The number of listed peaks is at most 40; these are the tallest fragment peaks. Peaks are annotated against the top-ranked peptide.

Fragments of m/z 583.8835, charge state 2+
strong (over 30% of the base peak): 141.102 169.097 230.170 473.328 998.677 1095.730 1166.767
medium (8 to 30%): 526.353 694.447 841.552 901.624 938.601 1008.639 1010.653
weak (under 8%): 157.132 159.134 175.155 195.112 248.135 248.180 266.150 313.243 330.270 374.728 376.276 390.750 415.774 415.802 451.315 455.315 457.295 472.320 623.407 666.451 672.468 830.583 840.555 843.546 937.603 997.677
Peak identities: y1 +K[TMT6plex] (376.28) | y2 +P (473.33) | y3 +K[TMT6plex] (830.58) | y4 +A (901.62) | y4++ (451.32) | y5 +P (998.68) | y6 +P (1095.73) | b2 +AP (169.10) | b3 +P (266.15) | b5 +AK[TMT6plex] (694.45) | y2-H2O (455.32) | a2 (141.10) | a5 (666.45) | p (1166.77) | internal PP (195.11) | internal PAK[TMT6plex] (526.35) | internal PPAK[TMT6plex] (623.41) | cleaved tag (230.17)
Putative peptide: APPAK[TMT6plex]PK[TMT6plex] (90%)
Elemental formula: C49[13C]8H97N11[15N]2O12
Calculated monoisotopic mass: 1165.7589 Da
Precursor error: -5.5 ppm
Share of listed intensity explained: 78%
Bond coverage: 6 of 6
Neutral mass: 1165.752 Da
Stretches of unproven order: none

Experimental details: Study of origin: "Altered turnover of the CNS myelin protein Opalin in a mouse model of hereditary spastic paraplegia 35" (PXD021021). Taxon: Mus musculus. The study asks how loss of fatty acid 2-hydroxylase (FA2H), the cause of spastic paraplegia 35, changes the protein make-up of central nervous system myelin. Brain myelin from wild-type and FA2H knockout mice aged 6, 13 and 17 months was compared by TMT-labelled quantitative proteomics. Digestion was done with trypsin. Data acquired on LTQ Orbitrap Velos. Processing: isotope clusters collapsed and converted to charge 1; other peaks left as measured.